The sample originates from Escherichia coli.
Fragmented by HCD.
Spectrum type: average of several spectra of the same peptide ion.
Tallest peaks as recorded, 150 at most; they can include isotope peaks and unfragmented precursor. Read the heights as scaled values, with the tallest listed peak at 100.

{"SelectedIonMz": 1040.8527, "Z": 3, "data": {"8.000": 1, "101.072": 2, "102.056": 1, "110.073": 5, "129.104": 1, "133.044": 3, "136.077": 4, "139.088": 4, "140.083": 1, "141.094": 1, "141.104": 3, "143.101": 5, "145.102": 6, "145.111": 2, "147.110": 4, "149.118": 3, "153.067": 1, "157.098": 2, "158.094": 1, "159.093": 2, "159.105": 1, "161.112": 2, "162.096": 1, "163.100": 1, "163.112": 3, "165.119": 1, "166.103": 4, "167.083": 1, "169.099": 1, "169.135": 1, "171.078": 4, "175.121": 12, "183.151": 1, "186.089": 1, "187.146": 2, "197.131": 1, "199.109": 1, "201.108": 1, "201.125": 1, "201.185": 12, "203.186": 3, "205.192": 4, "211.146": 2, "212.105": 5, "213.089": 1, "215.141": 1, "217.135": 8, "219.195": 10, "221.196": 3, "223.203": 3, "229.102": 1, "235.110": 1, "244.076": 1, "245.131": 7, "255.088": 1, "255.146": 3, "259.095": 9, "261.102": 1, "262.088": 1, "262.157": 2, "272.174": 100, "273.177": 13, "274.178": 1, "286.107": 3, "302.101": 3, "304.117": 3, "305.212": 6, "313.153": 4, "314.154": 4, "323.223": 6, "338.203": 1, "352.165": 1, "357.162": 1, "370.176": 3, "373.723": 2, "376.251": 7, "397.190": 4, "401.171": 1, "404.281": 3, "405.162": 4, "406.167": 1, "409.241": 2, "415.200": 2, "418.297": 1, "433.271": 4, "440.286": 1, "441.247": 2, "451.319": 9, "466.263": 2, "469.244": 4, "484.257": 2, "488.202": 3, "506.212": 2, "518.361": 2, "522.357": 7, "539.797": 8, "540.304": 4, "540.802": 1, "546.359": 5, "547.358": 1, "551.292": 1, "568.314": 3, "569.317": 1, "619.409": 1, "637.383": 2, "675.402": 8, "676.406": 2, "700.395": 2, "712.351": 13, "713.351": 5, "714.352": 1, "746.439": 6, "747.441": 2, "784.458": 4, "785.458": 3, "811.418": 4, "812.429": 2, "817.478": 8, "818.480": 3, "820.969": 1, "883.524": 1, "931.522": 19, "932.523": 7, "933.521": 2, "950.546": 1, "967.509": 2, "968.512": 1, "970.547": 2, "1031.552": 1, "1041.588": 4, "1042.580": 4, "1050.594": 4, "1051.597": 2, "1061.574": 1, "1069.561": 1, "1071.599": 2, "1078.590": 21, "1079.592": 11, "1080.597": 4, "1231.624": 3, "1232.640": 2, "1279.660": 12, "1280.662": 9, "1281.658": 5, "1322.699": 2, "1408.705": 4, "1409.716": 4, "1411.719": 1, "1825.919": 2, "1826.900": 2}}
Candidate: (itraq8)-AGIEAANFP(ox)FC(cam)TIEPNTGVVPMPDPR
Conf.: firm
PTMs: an iTRAQ 8-plex tag on the N-terminus, oxidation on P9 and carbamidomethylation on C11
Elemental formula: C131[13C]7H214N35[15N]O42S2
Theoretical neutral mass: 3119.5363 Da
Explained intensity: 59%
Bonds covered: 16 of 25
Source protein: Ribosome-binding ATPase YchF (ychF, P0ABU2)
Protein positions: 25-50
Stretches of unproven order: P9-I13, P15-T17, G18-V19, P21-M22, P23-D24
Fragment annotation:
- imm. E, 102.056
- int. GV-28, 129.104
- imm. C(cam), 133.044
- int. GV, 157.098
- y1-17, 158.094
- int. VP-28, 169.135
- y1, 175.121
- int. AN, 186.089
- int. TI-28, 187.146
- int. VP, 197.131
- int. PM-28, 201.108
- int. PN, 212.105
- int. PD, 213.089
- int. TI, 215.141
- int. PM, 229.102
- int. C(cam)T-18, 244.076
- y2-17, 255.146
- int. C(cam)T, 262.088
- y2, 272.174
- y2 13C, 273.177
- y2 13C2, 274.178
- tag ion, 305.212
- int. PNT, 313.153
- y3-17, 370.176
- b1, 376.251
- b2, 433.271
- int. PNTGV, 469.244
- y4, 484.257
- a3, 518.361
- b3, 546.359
- b3 13C, 547.358
- int. PNTGVV, 568.314
- int. PNTGVV 13C, 569.317
- b4, 675.402
- b4 13C, 676.406
- y6, 712.351
- y6 13C, 713.351
- y6 13C2, 714.352
- b5, 746.439
- b5 13C, 747.441
- y7, 811.418
- y7 13C, 812.429
- b6, 817.478
- b6 13C, 818.480
- b7, 931.522
- b7 13C, 932.523
- b7 13C2, 933.521
- y9, 967.509
- y9 13C, 968.512
- a8, 1050.594
- a8 13C, 1051.597
- b8-17, 1061.574
- b8, 1078.590
- b8 13C, 1079.592
- b8 13C2, 1080.597
- y12, 1279.660
- y12 13C, 1280.662
- y12 13C2, 1281.658
- y13, 1408.705
- y13 13C, 1409.716